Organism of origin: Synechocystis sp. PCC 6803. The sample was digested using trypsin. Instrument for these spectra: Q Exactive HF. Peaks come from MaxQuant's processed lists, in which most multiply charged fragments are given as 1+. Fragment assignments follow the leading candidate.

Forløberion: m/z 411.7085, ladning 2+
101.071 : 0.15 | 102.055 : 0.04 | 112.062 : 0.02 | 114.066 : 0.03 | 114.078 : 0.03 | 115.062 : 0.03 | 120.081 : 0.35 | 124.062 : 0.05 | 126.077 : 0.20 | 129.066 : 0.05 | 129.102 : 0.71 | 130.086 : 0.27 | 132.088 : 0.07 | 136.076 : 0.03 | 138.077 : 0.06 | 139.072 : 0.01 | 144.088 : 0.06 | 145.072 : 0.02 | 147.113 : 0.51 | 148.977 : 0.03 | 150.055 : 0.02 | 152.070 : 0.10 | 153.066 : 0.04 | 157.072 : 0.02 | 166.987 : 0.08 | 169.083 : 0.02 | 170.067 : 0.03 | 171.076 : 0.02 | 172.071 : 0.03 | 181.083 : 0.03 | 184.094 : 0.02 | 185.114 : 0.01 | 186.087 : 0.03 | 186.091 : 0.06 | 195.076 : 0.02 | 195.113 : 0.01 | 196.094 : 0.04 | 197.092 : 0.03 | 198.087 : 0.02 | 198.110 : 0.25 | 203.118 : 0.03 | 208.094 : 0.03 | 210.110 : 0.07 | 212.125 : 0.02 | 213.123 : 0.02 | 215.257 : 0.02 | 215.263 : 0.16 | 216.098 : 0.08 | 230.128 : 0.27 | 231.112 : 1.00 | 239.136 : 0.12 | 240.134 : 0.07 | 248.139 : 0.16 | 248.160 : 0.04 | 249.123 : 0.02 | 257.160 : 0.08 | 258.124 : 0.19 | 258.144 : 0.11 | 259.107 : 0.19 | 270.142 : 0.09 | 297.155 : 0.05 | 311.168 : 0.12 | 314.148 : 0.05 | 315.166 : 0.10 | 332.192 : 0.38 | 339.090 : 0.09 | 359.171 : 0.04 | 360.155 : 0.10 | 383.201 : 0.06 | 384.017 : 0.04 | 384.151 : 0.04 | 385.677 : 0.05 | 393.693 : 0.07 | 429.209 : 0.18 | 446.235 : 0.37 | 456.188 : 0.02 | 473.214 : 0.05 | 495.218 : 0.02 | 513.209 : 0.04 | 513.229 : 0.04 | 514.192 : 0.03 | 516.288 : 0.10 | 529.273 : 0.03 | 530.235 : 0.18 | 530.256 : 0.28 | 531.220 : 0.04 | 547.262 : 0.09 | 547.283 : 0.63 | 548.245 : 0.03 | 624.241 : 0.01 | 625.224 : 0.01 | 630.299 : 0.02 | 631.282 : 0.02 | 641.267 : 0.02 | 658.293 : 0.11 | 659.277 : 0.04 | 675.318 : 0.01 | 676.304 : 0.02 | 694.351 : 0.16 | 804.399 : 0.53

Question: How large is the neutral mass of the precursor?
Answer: The neutral mass is 821.402 Da, from (m/z − 1.00728) × 2.

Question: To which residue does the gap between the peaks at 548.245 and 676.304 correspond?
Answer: Difference 128.059, in line with glutamine (Q) (residue mass 128.059).

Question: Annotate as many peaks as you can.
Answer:
mz,ion
147.11,y1
332.19,y3
446.24,y4
547.28,y5
694.35,y6
548.25,b5
676.30,b6
129.10,y1-H2O
130.09,y1-NH3
257.16,y2-H2O
258.14,y2-NH3
315.17,y3-NH3
429.21,y4-NH3
529.27,y5-H2O
530.26,y5-NH3
258.12,b2-H2O
259.11,b2-NH3
359.17,b3-H2O
360.16,b3-NH3
473.21,b4-H2O
530.24,b5-H2O
531.22,b5-NH3
658.29,b6-H2O
659.28,b6-NH3
101.07,a1
248.14,a2
172.07,internal NG
186.09,internal GQ
198.09,internal TN-H2O
216.10,internal TN
231.11,internal FT-H2O
249.12,internal FT
120.08,Imm-F

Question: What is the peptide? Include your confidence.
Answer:
1. QFTNGQK (0.99)

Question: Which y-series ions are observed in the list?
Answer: y1, y3, y4, y5 and y6.